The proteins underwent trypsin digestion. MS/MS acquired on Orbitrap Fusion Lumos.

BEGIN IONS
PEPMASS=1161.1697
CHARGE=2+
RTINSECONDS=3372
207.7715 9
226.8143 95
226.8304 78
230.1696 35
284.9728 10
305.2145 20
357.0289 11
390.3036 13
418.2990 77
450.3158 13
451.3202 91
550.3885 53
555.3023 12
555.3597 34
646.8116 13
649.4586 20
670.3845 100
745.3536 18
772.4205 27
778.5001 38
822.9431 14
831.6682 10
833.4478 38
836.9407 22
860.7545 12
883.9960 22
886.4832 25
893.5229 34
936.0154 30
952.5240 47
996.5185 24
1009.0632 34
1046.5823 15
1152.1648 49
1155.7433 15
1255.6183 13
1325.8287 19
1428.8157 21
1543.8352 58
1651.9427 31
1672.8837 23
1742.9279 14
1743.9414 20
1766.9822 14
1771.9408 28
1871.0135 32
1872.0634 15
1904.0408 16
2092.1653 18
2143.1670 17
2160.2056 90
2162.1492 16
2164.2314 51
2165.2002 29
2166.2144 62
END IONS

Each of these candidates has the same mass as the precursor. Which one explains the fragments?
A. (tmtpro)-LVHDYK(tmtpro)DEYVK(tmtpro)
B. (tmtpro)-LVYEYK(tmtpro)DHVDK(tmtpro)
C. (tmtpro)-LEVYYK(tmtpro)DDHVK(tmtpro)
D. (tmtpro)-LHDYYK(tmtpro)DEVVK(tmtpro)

D
How many b and y ions match? 9 for A, 6 for B, 9 for C and 25 for D.

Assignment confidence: 99%
Annotation: whole tag (305.2145), a(1)+ (390.3036), b(1)+ (418.2990), y(1)+ (451.3202), y(2)+ (550.3885), b(2)+ (555.3597), y(3)+ (649.4586), b(3)+ (670.3845), b(7)++ (772.4205), y(4)+ (778.5001), b(4)+ (833.4478), b(8)++ (836.9407), y(9)++ (883.9960), b(9)++ (886.4832), y(5)+ (893.5229), b(10)++ (936.0154), y(10)++ (952.5240), b(5)+ (996.5185), parent-H2O++ (1152.1648), y(6)+ (1325.8287), b(6)+ (1428.8157), b(7)+ (1543.8352), y(8)+ (1651.9427), b(8)+ (1672.8837), y(9)+ (1766.9822), b(9)+ (1771.9408), b(10)+ (1871.0135), y(10)+ (1904.0408)